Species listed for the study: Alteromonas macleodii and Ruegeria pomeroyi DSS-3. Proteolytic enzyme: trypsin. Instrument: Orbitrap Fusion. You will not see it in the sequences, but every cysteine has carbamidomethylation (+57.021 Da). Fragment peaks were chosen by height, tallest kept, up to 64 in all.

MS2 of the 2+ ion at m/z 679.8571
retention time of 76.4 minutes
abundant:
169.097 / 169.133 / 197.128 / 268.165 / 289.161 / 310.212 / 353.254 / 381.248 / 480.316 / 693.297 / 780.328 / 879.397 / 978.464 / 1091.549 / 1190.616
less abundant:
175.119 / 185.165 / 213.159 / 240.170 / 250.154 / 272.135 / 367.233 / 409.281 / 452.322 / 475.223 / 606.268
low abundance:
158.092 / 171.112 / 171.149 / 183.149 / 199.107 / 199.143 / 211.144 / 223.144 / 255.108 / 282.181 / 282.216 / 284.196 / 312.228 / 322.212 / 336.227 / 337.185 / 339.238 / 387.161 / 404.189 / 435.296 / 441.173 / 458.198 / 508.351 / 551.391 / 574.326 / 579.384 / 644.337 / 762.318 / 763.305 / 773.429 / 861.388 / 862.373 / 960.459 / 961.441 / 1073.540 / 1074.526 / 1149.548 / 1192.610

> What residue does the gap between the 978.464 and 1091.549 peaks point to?
Between the peaks lies a gap of 113.085, matching leucine or isoleucine (L/I), for which the residue mass is 113.084.

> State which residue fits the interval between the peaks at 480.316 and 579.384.
The match is valine (V): gap 99.068, residue mass 99.068.

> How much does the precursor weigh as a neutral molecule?
That works out to 1357.700 Da: (m/z − 1.00728) × 2.

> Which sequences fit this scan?
APVIVVSSMADNR - 0.99

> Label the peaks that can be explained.
158.09 y_1-NH3; 169.10 b_2; 169.13 PV-CO internal; 171.15 VV-CO internal; 175.12 y_1; 185.17 VI-CO internal; 197.13 PV internal; 199.14 VV internal; 213.16 VI internal; 240.17 a_3; 250.15 b_3-H2O; 268.17 b_3; 272.14 y_2-NH3; 289.16 y_2; 310.21 PVI internal; 312.23 VIV internal; 353.25 a_4; 381.25 b_4; 387.16 y_3-NH3; 404.19 y_3; 409.28 PVIV internal; 452.32 a_5; 458.20 y_4-NH3; 475.22 y_4; 480.32 b_5; 508.35 PVIVV internal; 551.39 a_6; 579.38 b_6; 606.27 y_5; 644.34 y_12++; 693.30 y_6; 762.32 y_7-H2O; 763.31 y_7-NH3; 780.33 y_7; 861.39 y_8-H2O; 862.37 y_8-NH3; 879.40 y_8; 960.46 y_9-H2O; 961.44 y_9-NH3; 978.46 y_9; 1073.54 y_10-H2O; 1074.53 y_10-NH3; 1091.55 y_10; 1190.62 y_11